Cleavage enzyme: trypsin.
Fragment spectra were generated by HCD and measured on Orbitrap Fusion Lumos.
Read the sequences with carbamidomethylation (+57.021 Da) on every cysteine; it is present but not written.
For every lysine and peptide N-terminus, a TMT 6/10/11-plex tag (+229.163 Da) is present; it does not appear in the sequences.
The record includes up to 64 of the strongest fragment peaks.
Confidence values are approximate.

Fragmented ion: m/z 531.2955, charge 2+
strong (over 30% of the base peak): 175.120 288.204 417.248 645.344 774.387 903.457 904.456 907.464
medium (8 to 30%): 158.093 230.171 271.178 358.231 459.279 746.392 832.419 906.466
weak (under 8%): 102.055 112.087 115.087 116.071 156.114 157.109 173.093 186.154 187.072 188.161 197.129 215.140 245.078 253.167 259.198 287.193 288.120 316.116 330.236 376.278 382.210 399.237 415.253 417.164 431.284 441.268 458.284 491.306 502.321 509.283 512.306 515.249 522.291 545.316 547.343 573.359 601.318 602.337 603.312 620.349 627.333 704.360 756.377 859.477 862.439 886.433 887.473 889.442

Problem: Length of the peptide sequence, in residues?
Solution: It has 8 residues.

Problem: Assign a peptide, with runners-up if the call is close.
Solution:
1. GATADELR, probability 0.99

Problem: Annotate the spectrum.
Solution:
y1: 175.120
y2: 288.204
y3: 417.248
y5: 603.312
y6: 704.360
b1: 287.193
b2: 358.231
b3: 459.279
b5: 645.344
b6: 774.387
b7: 887.473
y1-H2O: 157.109
y1-NH3: 158.093
y2-NH3: 271.178
y3-H2O: 399.237
y4-NH3: 515.249
b3-H2O: 441.268
b4-H2O: 512.306
b5-H2O: 627.333
b6-H2O: 756.377
a1: 259.198
a2: 330.236
a3: 431.284
a6: 746.392
a7: 859.477
parent-H2O^2: 522.291
internal AT: 173.093
internal AD: 187.072
internal DE: 245.078
internal TAD: 288.120
internal ADE: 316.116
internal TADE: 417.164
imm. E: 102.055
imm. R-NH3: 112.087
whole tag: 230.171

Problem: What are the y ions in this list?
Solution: y1, y2, y3, y5 and y6.

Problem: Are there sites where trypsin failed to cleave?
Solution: None.